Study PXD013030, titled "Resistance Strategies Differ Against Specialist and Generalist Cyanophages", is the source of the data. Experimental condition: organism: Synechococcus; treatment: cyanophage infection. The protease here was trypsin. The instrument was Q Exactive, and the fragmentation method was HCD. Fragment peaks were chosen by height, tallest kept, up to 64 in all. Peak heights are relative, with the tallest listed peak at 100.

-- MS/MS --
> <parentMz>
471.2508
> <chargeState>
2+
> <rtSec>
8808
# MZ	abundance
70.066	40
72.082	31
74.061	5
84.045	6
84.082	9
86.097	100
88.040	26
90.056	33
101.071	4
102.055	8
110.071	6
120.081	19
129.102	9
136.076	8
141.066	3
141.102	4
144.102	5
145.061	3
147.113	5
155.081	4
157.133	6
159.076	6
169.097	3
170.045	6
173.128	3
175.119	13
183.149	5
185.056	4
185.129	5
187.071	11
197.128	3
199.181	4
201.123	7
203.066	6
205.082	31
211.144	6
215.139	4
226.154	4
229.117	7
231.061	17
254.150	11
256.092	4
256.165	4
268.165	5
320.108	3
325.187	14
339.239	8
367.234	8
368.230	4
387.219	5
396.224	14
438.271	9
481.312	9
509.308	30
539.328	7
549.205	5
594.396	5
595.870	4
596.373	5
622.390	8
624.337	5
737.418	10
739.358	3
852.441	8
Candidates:
1) LPGVAALDDA (confidence 0.99)
Mods: none | Calculated mass: 940.4866 Da | Stretches of unproven order: L1-P2
What each peak is:
90.056 y1
205.082 y2
320.108 y3
211.144 b2
268.165 b3
367.234 b4
438.271 b5
509.308 b6
622.390 b7
737.418 b8
852.441 b9
187.071 y2-H2O
183.149 a2
339.239 a4
481.312 a6
594.396 a7
155.081 PG internal
157.133 AL-CO internal
185.129 AL internal
201.123 LD-CO internal
203.066 DD-CO internal
229.117 LD internal
231.061 DD internal
254.150 PGV internal
256.165 AAL internal
325.187 PGVA internal
396.224 PGVAA internal
70.066 imm(P)
72.082 imm(V)
86.097 imm(L/I)
88.040 imm(D)